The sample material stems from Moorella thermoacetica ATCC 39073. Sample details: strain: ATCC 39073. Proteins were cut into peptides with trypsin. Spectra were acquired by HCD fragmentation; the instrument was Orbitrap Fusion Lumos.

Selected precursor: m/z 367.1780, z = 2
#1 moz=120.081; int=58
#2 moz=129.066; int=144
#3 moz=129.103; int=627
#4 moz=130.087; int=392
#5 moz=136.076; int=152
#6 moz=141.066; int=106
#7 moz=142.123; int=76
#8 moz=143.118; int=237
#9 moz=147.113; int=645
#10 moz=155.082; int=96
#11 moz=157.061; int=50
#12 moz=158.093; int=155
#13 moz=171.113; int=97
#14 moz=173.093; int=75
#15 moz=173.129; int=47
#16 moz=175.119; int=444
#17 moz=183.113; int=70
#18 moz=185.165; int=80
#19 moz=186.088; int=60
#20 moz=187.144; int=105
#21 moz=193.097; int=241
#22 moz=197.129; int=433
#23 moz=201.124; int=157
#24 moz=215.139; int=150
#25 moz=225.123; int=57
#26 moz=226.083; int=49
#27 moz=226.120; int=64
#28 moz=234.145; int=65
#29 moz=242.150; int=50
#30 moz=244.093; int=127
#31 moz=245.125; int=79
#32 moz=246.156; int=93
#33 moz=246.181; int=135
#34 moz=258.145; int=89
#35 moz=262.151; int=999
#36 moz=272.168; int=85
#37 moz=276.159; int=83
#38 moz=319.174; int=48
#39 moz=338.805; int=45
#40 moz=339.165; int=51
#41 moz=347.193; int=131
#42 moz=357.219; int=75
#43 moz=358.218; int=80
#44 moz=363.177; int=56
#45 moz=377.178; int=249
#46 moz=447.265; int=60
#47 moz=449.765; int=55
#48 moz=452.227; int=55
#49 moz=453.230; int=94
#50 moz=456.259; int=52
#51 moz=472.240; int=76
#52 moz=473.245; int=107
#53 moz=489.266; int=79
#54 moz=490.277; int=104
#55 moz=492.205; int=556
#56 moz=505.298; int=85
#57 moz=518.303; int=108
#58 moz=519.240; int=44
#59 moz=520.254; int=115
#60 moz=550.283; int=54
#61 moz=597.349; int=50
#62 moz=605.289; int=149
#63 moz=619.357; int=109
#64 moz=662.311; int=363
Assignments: 129.066 = b2, 158.093 = y1-17, 175.119 = y1, 242.150 = b3, 245.125 = y2-17, 262.151 = y2, 339.165 = b4-18, 377.178 = y3, 492.205 = y4, 605.289 = y5, 662.311 = y6
Top hit: AGLDDSR (99%)
Error: +1.7 ppm
Residues whose order the peaks leave open: none